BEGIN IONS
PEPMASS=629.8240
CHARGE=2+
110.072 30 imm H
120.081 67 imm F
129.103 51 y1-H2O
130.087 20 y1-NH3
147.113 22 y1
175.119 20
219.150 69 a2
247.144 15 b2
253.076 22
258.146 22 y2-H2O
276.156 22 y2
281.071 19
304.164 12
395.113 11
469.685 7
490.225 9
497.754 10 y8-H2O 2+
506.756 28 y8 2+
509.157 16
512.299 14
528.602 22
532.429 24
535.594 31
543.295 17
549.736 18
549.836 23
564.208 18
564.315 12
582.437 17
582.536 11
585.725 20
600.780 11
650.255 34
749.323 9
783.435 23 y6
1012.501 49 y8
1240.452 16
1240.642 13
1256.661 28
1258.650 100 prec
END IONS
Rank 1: FVNDHKLEEK
Conf.: strong, 90%
Modifications: none | Calculated monoisotopic mass: 1257.6354 Da | Mass error: -1.5 ppm | Protein's organism: Trypanosoma brucei | Order not fixed by the main ion series: F1-V2, N3-D4, H5-E8

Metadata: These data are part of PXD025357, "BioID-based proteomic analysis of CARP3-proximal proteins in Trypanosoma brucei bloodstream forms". Species of origin: Trypanosoma brucei. The sample: material: cells; time: bloodstream form. Proteolysis was carried out with trypsin. The measurements were made on Q Exactive. Peaks come from MaxQuant's processed lists, in which most multiply charged fragments are given as 1+.